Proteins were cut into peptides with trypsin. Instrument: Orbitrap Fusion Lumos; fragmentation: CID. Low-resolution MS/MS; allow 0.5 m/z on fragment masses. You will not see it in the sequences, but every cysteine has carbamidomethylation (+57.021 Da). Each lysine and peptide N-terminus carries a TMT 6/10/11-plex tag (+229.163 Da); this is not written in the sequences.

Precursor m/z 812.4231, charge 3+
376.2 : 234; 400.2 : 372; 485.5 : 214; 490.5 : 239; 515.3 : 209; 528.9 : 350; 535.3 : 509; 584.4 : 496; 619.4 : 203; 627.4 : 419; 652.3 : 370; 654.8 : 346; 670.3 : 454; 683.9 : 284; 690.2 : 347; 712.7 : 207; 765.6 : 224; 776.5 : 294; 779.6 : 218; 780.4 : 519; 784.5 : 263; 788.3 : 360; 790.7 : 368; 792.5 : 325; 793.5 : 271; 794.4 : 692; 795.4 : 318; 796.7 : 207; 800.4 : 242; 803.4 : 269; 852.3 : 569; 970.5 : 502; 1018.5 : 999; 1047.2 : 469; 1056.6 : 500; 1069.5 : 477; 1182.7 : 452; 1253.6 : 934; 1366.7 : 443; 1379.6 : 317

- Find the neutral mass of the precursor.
  2434.247 Da, which is the difference m/z − 1.00728 multiplied by 3.

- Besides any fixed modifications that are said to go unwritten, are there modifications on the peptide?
  No modification to report.

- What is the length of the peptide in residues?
  20 residues in total.

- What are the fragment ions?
  400.2 (y4) | 515.3 (y5 +D) | 652.3 (y6 +H) | 852.3 (y8 +SL) | 1253.6 (y12) | 627.4 (y12(2+)) | 1366.7 (y13 +L) | 683.9 (y13(2+)) | 790.7 (y15(2+) +NV) | 1047.2 (y19(2+)) | 670.3 (b4) | 970.5 (b6 +WN) | 1069.5 (b7 +V) | 1182.7 (b8 +L) | 792.5 (b12(2+)) | 1018.5 (b16(2+))

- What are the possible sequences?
  * LPTEWNVLGTDQSLHDAGPR (secure)